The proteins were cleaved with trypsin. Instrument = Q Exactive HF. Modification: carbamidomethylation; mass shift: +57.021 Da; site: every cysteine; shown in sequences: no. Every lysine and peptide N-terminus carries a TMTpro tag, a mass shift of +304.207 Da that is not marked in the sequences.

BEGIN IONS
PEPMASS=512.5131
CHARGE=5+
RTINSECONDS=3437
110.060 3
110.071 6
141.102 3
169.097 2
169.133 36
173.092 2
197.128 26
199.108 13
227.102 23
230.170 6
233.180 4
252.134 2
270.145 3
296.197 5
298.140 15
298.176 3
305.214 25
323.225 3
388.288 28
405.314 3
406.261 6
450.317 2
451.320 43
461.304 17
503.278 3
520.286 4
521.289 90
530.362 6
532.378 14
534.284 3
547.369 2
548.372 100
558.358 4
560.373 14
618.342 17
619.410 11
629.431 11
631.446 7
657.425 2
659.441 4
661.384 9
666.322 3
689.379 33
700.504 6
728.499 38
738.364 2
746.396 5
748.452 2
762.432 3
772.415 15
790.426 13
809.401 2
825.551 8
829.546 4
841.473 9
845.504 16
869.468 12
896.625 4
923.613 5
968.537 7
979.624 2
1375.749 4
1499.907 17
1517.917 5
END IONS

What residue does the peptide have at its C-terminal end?
It is lysine (K).

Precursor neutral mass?
Result 2557.529 Da; calc: (m/z − 1.00728) × 5.

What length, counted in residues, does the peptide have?
Number of residues: 16.

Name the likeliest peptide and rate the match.
TDPATPVVKPVPEAPK
Conf.: 99%

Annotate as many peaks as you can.
int(PA-CO): 141.102
int(PA): 169.097
int(PV-CO): 169.133
int(AT): 173.092
int(PV): 197.128
int(TP): 199.108
int(PE): 227.102
int(PAT-H2O): 252.134
int(PAT): 270.145
int(PVV): 296.197
int(PEA): 298.140
int(TPV): 298.176
tag ion: 305.214
b1: 406.261
y1: 451.320
b2-H2O: 503.278
b2: 521.289
y2-H2O: 530.362
int(VK): 532.378
y2: 548.372
b3: 618.342
y3: 619.410
int(VKP): 629.431
int(VVK): 631.446
a4: 661.384
b4: 689.379
int(PVVK): 728.499
y4: 748.452
a5: 762.432
b5-H2O: 772.415
b5: 790.426
int(PVVKP): 825.551
y5: 845.504
b6-H2O: 869.468
b7-H2O: 968.537
b9-H2O: 1499.907
b9: 1517.917

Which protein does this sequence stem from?
Protein bassoon (Bsn, O88778), residues 639 to 654.

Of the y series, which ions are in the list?
y1, y2, y3, y4 and y5.